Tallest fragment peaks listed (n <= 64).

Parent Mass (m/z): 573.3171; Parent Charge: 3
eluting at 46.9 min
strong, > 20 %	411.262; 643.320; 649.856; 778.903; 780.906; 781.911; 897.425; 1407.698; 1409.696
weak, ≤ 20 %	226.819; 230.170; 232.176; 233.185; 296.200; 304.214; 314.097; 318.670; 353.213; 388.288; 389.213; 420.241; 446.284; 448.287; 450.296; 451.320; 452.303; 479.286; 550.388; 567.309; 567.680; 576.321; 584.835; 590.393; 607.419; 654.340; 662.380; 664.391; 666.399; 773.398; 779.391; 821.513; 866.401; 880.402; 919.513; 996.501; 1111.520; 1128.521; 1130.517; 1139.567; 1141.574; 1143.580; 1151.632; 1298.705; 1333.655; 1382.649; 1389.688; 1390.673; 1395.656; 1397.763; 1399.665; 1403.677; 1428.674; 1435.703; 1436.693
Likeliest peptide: (tmtpro)-DFSQDVDRK(tmtpro)
Confidence in the match: secure
Alternative assignments: none found
Modified residues: a TMTpro tag on the N-terminus and a TMTpro tag on K9
Formula: C62[13C]14H122N16[15N]4O24
Bond coverage: 7 of 8
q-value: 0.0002
Fragment assignments: 451.320 = y1; 607.419 = y2; 304.214 = y2^2+; 821.513 = y4; 411.262 = y4^2+; 1151.632 = y7; 576.321 = y7^2+; 1298.705 = y8; 649.856 = y8^2+; 420.241 = b1; 567.309 = b2; 654.340 = b3; 897.425 = b5; 996.501 = b6; 1111.520 = b7; 590.393 = y2-NH3; 353.213 = y3-NH3^2+; 919.513 = y5-NH3; 880.402 = b5-NH3

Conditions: The enzyme used for digestion was trypsin. Instrument = Orbitrap Fusion Lumos.